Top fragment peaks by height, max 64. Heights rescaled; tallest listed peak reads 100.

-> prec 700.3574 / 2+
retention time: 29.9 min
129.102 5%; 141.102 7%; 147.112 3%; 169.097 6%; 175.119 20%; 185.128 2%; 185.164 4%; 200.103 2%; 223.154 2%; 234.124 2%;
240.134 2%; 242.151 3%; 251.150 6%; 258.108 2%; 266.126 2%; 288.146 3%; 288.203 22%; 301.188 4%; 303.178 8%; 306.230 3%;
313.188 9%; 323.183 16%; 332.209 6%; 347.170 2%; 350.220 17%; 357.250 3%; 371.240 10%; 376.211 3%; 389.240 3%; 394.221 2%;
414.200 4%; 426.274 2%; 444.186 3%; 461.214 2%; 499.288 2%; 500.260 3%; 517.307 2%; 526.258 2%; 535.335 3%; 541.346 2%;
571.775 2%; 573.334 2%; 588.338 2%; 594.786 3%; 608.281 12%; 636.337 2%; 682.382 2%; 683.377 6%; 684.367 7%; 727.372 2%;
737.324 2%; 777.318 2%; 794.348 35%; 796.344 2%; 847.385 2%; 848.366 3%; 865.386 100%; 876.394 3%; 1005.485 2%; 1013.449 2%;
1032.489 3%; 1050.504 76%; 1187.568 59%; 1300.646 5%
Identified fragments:
- 175.119: y1
- 347.170: y3
- 461.214: y4
- 608.281: y5
- 737.324: y6
- 794.348: y7
- 865.386: y8
- 1050.504: y9
- 1187.568: y10
- 1300.646: y11
- 350.220: b3
- 535.335: b4
- 444.186: y4-NH3
- 777.318: y7-NH3
- 847.385: y8-H2O
- 848.366: y8-NH3
- 1032.489: y9-H2O
- 332.209: b3-H2O
- 185.164: a2
- 251.150: LH internal
- 258.108: AGE internal
- 323.183: HK(+57.02) internal
- 394.221: HK(+57.02)A internal
Interpretation: VLHK(+57.02)AGEFNGDR, 90%
Mods: carbamidomethylation on K4
Molecular formula: C60H94N20O19
Monoisotopic mass: 1398.7004 Da
Precursor mass error: -0.1 ppm
Bonds covered: 10 of 11
Protein match: Cytosol aminopeptidase domain-containing protein (g.27273, A0A1B6GLC1)
Position in protein: 329-340
Precursor neutral mass: 1398.700 Da
Order taken from the database: G10-D11

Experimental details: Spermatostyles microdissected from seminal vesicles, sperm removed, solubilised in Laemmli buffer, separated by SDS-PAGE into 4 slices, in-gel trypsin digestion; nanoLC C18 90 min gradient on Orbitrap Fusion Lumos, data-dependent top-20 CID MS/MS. Recorded for this sample: organism: Cuerna striata; material: spermatostyles (pooled from several males); extract: SDS-PAGE gel slice, in-gel tryptic digest; fraction: gel slice 3. The protein sample was treated with trypsin for digestion. Acquired on Orbitrap Fusion Lumos.